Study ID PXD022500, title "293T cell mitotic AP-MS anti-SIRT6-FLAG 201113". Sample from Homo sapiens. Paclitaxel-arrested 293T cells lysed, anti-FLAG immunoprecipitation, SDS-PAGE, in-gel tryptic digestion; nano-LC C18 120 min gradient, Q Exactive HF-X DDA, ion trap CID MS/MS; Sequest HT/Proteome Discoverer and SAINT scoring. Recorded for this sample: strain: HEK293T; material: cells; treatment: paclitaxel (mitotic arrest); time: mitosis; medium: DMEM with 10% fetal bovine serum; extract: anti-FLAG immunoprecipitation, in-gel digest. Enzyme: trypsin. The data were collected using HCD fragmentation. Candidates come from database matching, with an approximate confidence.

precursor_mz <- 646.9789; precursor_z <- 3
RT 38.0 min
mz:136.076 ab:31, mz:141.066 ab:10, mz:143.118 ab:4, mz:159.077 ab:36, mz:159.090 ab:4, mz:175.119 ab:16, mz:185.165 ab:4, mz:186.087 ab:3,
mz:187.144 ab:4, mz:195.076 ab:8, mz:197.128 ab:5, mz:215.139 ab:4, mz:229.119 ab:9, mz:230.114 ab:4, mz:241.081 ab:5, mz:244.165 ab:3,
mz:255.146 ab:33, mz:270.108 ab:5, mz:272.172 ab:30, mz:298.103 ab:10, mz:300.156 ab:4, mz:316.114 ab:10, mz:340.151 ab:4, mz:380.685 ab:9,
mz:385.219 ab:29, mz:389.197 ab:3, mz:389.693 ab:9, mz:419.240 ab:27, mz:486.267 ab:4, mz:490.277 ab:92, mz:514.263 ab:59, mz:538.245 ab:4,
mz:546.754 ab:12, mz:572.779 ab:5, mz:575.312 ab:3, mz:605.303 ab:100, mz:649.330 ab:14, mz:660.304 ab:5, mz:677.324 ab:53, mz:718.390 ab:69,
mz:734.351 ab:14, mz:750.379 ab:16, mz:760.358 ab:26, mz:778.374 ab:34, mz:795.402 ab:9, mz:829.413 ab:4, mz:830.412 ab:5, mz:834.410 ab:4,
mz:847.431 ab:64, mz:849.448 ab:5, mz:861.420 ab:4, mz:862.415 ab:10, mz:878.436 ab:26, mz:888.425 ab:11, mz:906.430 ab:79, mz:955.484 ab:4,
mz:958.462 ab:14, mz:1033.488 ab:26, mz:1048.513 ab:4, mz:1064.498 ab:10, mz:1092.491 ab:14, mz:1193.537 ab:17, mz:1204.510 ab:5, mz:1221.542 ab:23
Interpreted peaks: y1 +R (175.119) | y2 +P (272.172) | y3 +F (419.240) | y4 +A (490.277) | y5 +D (605.303) | y6 +I (718.390) | y7 +E (847.431) | y8 +E[+57.0215] (1033.488) | b3 +RLD (385.219) | b4 +E (514.263) | b5 +Y (677.324) | b6 +T (778.374) | b6++ (389.693) | b7 +Q (906.430) | b8 +E[+57.0215] (1092.491) | b8++ (546.754) | b9 +E (1221.542) | y2-NH3 (255.146) | y7-H2O (829.413) | y7-NH3 (830.412) | b5-NH3 (660.304) | b6-H2O (760.358) | b6-H2O++ (380.685) | b7-H2O (888.425) | b9-NH3 (1204.510) | a4 (486.267) | a5 (649.330) | a6 (750.379) | a7 (878.436) | a8 (1064.498) | a9 (1193.537) | int. LD (229.119) | int. TQ (230.114) | int. E[+57.0215]E-H2O (298.103) | int. IDA (300.156) | int. E[+57.0215]E (316.114) | imm. Y (136.076)
Possible identities:
  RLDEYTQE[+57.0215]EIDAFPR (confidence 0.90)
Modified residues: carbamidomethylation on E8; Elemental formula: C84H127N23O30; Calculated monoisotopic mass: 1937.9119 Da; Explained intensity: 85%; Backbone bonds with an ion: 12 of 14; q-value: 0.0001; Organism: Homo sapiens; Observed mass: 1937.915 Da; Stretches of unproven order: R1-D3